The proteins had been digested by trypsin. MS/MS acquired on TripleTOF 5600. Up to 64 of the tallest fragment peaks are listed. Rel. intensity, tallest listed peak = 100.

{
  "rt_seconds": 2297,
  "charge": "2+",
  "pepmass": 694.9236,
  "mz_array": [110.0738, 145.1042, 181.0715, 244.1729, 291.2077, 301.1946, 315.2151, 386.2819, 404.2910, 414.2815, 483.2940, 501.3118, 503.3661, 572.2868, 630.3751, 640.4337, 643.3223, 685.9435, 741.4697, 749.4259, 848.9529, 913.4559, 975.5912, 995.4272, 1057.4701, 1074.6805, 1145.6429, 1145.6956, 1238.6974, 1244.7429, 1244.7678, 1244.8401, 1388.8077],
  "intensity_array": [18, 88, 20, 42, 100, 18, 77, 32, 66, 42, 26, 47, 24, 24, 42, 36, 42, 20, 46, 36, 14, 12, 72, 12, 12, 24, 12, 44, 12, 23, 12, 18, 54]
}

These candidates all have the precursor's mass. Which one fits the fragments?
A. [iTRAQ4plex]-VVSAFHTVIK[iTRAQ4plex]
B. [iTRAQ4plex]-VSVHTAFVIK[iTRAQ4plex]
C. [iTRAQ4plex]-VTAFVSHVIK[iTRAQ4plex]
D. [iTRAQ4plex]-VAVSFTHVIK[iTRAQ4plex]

Choice D ([iTRAQ4plex]-VAVSFTHVIK[iTRAQ4plex]).

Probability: 99%
Fragment annotation: 110.0738 [imm(H)], 244.1729 [b1], 315.2151 [b2], 386.2819 [a3], 404.2910 [y2], 414.2815 [b3], 501.3118 [b4], 503.3661 [y3], 630.3751 [b5-18], 640.4337 [y4], 741.4697 [y5], 749.4259 [b6], 975.5912 [y7], 1145.6956 [y9]